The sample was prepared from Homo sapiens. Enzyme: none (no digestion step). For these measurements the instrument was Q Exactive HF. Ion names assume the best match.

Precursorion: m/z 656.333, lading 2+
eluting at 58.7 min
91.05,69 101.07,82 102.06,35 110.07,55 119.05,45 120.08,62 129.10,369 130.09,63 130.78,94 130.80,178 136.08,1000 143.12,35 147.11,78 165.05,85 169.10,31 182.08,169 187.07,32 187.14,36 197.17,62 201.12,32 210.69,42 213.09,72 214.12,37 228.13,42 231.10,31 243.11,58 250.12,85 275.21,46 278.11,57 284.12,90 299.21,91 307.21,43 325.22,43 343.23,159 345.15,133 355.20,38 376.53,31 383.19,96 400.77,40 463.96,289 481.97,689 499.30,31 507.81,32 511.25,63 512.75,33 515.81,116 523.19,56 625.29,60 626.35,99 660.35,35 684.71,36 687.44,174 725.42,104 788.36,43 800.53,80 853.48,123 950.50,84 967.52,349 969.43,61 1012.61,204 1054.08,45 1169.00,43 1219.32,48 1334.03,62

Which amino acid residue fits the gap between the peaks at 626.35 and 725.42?
Here the gap is 99.07, a match for valine (V) with its residue mass of 99.07.

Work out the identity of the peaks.
y1+ (182.08), y2+ (345.15), y8+ (969.43), b3+ (343.23), b6+ (626.35), b7+ (725.42), b8+ (853.48), b9+ (967.52), b3-H2O+ (325.22), b9-NH3+ (950.50), PAD internal (284.12), PADV internal (383.19), PADVQ internal (511.25), PADVQN internal (625.29), imm Q (101.07), imm Y (136.08)

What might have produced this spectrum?
KTLPADVQNYY
Assignment confidence: 0.99

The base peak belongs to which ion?
m/z 136.08 is imm Y: the immonium ion of tyrosine.

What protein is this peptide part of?
Protein SCAF11 (SCAF11, Q99590), residues 1152 to 1162.